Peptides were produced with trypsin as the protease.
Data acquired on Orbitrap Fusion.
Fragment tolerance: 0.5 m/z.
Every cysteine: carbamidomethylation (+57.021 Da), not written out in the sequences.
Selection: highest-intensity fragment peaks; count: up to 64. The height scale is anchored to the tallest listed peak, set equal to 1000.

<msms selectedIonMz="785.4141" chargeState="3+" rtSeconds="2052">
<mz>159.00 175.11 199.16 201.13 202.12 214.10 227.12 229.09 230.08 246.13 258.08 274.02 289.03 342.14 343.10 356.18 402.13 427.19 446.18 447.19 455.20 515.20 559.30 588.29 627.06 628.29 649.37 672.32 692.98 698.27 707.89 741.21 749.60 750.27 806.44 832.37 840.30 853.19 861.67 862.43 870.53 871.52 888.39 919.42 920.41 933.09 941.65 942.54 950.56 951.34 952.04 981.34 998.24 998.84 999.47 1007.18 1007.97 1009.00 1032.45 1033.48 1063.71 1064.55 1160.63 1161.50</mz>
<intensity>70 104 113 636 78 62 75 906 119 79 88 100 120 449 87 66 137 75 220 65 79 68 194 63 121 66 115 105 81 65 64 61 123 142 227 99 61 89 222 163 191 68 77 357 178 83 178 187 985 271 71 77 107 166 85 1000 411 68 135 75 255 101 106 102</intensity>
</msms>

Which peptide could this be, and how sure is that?
DLILCQINSHQISCLISLAR
Chance of being right: 0.99

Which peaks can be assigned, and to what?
{"y1": 175.11, "y2": 246.13, "y4": 446.18, "y5": 559.30, "y6": 672.32, "y7": 832.37, "y8": 919.42, "y9": 1032.45, "y10": 1160.63, "y11 2+": 649.37, "y12 2+": 692.98, "y13 2+": 750.27, "y14 2+": 806.44, "y15 2+": 870.53, "y16 2+": 950.56, "y17 2+": 1007.18, "y18 2+": 1063.71, "b2": 229.09, "b3": 342.14, "b4": 455.20, "y16-H2O 2+": 941.65, "a2": 201.13, "y4 isotope": 447.19, "y8 isotope": 920.41, "y9 isotope": 1033.48}

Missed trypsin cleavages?
Count: 0.

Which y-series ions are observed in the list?
y1, y2, y4, y5, y6, y7, y8, y9, y10, y11, y12, y13, y14, y15, y16, y17 and y18.